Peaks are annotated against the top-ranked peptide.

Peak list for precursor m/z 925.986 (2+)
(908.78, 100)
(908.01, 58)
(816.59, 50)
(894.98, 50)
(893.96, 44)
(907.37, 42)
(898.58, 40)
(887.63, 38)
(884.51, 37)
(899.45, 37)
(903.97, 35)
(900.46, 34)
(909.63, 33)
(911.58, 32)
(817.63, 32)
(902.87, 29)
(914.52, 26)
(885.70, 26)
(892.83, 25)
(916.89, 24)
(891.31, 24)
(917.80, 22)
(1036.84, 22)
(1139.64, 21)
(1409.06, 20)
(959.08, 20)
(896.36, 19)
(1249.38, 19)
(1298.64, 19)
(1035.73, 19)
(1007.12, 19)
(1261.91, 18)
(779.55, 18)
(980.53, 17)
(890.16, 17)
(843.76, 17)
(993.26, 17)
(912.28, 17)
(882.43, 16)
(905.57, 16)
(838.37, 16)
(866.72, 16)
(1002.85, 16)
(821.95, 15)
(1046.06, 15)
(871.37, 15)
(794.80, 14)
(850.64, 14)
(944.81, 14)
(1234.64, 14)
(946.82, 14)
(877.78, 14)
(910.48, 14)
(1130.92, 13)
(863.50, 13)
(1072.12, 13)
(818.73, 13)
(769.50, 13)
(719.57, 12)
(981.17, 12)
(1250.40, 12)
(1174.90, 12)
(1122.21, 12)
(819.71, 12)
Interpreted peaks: 816.59 y8 | 817.63 y8 isotope | 916.89 prec-H2O++
Peptide call: KSQVFSTAADGQTQVGVK
Chance of being right: 90%
Mods: none
Elemental formula: C79H131N23O28
Monoisotopic mass: 1849.9534 Da
Bond coverage: 1 of 17
Observed mass: 1849.957 Da
Order not fixed by the main ion series: K1-D10, G11-K18

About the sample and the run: Species sampled: Selaginella moellendorffii. Recorded for this sample: run type: fraction series; material: green tissue; extract: native protein extract, size exclusion chromatography; fraction: SEC fraction 23. Digest: trypsin. Mass spectrometer: Orbitrap Fusion Lumos. MS2 resolution: low (0.5 m/z tolerance).